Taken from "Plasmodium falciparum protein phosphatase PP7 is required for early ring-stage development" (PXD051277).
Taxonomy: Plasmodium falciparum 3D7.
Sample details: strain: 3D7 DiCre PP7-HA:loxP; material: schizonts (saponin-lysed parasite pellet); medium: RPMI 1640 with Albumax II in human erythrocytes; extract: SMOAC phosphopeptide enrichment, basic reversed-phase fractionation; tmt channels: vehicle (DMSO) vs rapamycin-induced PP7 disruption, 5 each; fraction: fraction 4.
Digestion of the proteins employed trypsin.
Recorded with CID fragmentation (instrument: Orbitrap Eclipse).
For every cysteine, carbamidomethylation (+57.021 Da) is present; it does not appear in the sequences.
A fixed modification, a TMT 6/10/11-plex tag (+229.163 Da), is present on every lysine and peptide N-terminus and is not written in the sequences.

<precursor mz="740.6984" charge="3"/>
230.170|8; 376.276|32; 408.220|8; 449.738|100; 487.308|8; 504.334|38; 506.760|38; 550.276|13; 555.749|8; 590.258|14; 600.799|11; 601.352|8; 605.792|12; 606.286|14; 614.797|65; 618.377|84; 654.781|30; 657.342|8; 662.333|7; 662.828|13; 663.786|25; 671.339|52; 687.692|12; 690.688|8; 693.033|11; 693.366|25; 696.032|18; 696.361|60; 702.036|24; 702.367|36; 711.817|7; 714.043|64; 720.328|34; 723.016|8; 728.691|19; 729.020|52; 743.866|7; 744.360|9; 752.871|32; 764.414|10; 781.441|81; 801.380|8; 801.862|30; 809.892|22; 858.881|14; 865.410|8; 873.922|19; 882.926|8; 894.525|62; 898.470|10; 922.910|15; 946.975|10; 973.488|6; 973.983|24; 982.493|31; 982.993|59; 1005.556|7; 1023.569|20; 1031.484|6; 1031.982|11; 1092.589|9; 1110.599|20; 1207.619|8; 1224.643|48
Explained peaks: y1 at 376.276 | y2 at 504.334 | y3 at 618.377 | y4 at 781.441 | y5 at 894.525 | y6 at 1023.569 | y7 at 1110.599 | y8 at 1224.643 | b5(2+) at 408.220 | b7(2+) at 555.749 | b9(2+) at 663.786 | b10(2+) at 720.328 | b11(2+) at 801.862 | b12(2+) at 858.881 | b13(2+) at 922.910 | y2-NH3 at 487.308 | y3-NH3 at 601.352 | y4-NH3 at 764.414 | y6-H2O at 1005.556 | y7-H2O at 1092.589 | y8-NH3 at 1207.619 | b6-H3PO4 at 898.470 | b6-H3PO4(2+) at 449.738 | b7-H3PO4(2+) at 506.760 | b8-H3PO4(2+) at 550.276 | b8-H2O(2+) at 590.258 | b9-H3PO4(2+) at 614.797 | b9-H2O(2+) at 654.781 | b10-H3PO4(2+) at 671.339 | b10-NH3(2+) at 711.817 | b11-H3PO4(2+) at 752.871 | b12-H3PO4(2+) at 809.892 | b13-H3PO4(2+) at 873.922 | cleaved tag at 230.170
Call: NNRSNT[Phospho]NSELYNQK
Reliability: 60%
Close rivals: NNRS[Phospho]NTNSELYNQK, 35%
Localization is not certain.
Protein match: Eukaryotic translation initation factor 4 gamma (PF3D7_1312900, C0H5B1)
Observed mass: 2219.073 Da